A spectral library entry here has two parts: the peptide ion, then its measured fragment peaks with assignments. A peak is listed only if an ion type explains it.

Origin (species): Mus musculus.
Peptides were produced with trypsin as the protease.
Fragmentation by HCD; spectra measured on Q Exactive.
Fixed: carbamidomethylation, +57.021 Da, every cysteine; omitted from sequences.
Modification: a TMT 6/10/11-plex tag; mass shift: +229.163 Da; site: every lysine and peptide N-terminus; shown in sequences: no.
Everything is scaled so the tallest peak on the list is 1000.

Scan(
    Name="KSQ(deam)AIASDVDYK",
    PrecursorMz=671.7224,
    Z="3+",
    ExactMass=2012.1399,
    mz_array=[136.076,230.171,294.218,337.734,376.276,402.255,437.774,494.316,529.835,539.340,573.353,587.429,621.859,630.864,636.358,654.366,680.399,737.911,753.435,803.503,846.547,868.463,874.541,955.494,987.627,1026.531,1260.724],
    intensity_array=[89,1000,76,70,441,871,861,417,290,835,62,59,78,518,49,292,22,149,177,94,22,90,136,105,80,130,57],
    ann=["imm Y","intact tag","b1 2+","b2 2+","y1","b3 2+","b4 2+","b5 2+","b6 2+","y2","b7 2+","b1","b8-H2O 2+","b8 2+","y3-H2O","y3","b9 2+","b10 2+","y4","b3","a4","y5","b4","y6","b5","y7","b8"]
)
Estimated probability: 0.99

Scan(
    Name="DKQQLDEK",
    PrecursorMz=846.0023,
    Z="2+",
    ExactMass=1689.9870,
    mz_array=[230.171,345.197,376.276,487.308,505.319,593.845,620.345,673.906,674.460,702.454,733.434,802.519,830.518,837.495,861.488,930.577,958.576,972.523,1071.654,1169.655,1186.684,1315.731,1316.731,1346.809],
    intensity_array=[1000,161,499,103,879,150,132,500,53,103,112,30,101,110,34,56,112,62,34,32,423,61,84,63],
    ann=["intact tag","b1","y1","y2-H2O","y2","b6 2+","y3","y7 2+","a2","b2","y4","a3","b3","precursor-NH3 2+","y5","a4","b4","y6-NH3","b5","b6-NH3","b6","b7","b7 isotope","y7"]
)
Estimated probability: 0.99